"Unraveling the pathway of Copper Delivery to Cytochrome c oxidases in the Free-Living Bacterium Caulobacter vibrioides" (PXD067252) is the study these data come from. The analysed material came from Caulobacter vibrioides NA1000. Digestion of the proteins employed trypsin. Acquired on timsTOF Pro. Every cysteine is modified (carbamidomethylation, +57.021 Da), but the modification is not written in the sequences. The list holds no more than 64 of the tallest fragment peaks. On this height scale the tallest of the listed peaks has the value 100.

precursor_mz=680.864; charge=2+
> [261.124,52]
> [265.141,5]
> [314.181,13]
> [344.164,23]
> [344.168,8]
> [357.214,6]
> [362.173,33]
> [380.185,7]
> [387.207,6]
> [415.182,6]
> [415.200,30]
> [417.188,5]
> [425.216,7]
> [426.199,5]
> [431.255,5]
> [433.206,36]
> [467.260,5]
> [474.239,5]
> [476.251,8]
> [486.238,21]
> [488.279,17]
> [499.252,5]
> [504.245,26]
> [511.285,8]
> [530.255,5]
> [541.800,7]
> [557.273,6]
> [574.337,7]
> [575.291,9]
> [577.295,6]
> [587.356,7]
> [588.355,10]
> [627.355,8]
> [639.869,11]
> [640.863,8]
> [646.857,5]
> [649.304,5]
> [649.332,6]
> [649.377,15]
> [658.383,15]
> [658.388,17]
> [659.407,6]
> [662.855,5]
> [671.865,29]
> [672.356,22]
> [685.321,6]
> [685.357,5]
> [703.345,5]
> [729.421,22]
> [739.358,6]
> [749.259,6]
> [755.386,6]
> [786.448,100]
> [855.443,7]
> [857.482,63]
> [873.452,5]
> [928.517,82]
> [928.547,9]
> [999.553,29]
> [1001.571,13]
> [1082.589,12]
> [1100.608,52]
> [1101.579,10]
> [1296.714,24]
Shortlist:
1. LM[+15.9949]TAAAGAAVGGAGVK 99%
Backbone bonds with an ion: 10 of 15
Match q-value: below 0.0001
Protein: Uncharacterized protein (CCNA_03873, A0A0H3CDE0)
Location: 68-83
Observed mass: 1359.713 Da
Order taken from the database: L1-M2, G12-K16
Annotation:
261.12	b2
344.16	b3-H2O
357.21	y4-NH3
362.17	b3
415.20	b4-H2O
431.26	y5
433.21	b4
476.25	a5
486.24	b5-H2O
488.28	y6
504.25	b5
511.29	b6-CH4SO
541.80	y14-H2O 2+
557.27	b6-H2O
575.29	b6
587.36	y7
658.39	y8
671.87	precursor-H2O 2+
672.36	precursor-NH3 2+
685.32	b8-H2O
703.35	b8
729.42	y9
786.45	y10
855.44	b10-H2O
857.48	y11
873.45	b10
928.52	y12
999.55	y13
1082.59	y14-H2O
1100.61	y14